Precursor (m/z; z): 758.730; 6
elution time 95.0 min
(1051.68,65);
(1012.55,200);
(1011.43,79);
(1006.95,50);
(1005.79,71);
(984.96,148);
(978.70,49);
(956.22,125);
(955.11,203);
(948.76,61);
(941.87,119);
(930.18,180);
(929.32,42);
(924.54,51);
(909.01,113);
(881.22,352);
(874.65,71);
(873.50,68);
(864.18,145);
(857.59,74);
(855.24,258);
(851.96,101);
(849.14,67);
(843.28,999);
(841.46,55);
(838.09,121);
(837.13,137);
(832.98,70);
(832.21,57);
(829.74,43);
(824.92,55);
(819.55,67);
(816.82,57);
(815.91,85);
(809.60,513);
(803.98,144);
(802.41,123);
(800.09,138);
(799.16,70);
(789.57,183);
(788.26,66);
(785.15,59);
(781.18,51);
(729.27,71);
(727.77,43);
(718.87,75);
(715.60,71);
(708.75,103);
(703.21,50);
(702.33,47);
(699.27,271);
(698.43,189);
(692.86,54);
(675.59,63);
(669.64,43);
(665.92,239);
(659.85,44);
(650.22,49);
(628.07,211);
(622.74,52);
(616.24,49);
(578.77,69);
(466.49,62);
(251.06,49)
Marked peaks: 698.43 y11(2+), 1012.55 y17(2+), 809.60 y21(3+), 843.28 y22(3+) +T, 800.09 b13(2+), 955.11 b15(2+) +YF, 941.87 b24(3+), 251.06 a2
Ranked matches:
* DYITKMPEHQKNIYFITGESKQAVENSPFLEIFRAKKF	strong
Modified residues: none; Molecular formula: C210H320N52O59S; Calculated mass: 4546.3359 Da; Bonds covered: 7 of 37; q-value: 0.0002

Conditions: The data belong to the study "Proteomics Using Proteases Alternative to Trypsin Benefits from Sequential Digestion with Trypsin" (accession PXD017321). Sample source (organism): Schizosaccharomyces pombe OY26. Sample conditions: strain: oy26; material: whole cell lysate; extract: in-gel digest with AspN. Digestion of the proteins employed Asp-N. Spectra were recorded on LTQ Orbitrap Elite using CID fragmentation. Fragment masses are of low resolution, good to about 0.5 m/z.